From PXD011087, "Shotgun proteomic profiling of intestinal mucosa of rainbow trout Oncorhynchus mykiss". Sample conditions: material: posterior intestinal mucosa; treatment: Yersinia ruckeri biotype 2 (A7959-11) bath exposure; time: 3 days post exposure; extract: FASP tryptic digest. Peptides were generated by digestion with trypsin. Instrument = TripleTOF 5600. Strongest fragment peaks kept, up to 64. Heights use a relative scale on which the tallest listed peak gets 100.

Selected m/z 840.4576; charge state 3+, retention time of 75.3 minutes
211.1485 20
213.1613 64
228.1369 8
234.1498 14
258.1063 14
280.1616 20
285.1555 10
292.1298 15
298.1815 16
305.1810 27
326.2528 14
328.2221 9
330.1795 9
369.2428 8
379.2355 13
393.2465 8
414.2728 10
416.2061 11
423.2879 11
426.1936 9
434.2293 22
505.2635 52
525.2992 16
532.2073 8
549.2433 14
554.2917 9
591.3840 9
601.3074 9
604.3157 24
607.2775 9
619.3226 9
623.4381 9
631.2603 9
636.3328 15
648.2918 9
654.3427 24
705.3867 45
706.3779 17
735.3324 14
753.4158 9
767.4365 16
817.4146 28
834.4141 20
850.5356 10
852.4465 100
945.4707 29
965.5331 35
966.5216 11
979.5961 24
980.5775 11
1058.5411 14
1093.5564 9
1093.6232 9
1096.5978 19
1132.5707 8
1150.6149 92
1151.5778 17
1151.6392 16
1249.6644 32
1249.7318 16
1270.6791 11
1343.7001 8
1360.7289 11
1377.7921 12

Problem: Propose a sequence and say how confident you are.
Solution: VILPISVQEYQVGQLFTVAEASK (0.90)

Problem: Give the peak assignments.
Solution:
852.4465 y8
1150.6149 y11
213.1613 b2
505.2635 y5
705.3867 y7
965.5331 y9
1249.6644 y12
305.1810 y3
979.5961 b9
434.2293 y4
292.1298 YQ internal
416.2061 y4-H2O
1360.7289 y13-NH3
1270.6791 b11
850.5356 b8
285.1555 QVG internal
228.1369 VQ internal

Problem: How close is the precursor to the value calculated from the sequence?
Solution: The computed m/z is 840.4634; the error is therefore -6.9 ppm.

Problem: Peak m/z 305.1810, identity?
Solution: At m/z 305.1810 the ion is y3, which denotes the last 3 residues (ASK), charge 1+.

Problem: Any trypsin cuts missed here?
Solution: Zero missed sites.